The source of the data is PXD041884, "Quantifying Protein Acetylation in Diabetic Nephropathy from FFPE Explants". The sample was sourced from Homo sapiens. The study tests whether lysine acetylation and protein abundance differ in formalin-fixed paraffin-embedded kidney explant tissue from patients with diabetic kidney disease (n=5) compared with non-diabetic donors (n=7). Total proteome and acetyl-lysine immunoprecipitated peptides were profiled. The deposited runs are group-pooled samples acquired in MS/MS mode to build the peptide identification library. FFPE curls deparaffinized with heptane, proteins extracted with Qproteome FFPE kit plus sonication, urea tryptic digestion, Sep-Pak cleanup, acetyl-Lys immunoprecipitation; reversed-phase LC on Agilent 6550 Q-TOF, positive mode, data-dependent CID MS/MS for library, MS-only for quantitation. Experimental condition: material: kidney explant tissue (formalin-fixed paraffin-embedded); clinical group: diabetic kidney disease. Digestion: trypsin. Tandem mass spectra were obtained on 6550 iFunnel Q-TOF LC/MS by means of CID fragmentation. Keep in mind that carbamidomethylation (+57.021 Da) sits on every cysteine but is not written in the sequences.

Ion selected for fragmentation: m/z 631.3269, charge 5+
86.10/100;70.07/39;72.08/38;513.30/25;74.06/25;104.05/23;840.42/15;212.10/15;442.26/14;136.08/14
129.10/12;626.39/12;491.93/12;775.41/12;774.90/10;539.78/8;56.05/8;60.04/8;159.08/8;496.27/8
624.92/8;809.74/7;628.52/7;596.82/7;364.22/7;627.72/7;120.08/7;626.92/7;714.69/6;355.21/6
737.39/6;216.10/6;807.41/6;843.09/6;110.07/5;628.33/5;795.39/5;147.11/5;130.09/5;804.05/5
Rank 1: no reliable match
Observed mass: 3151.598 Da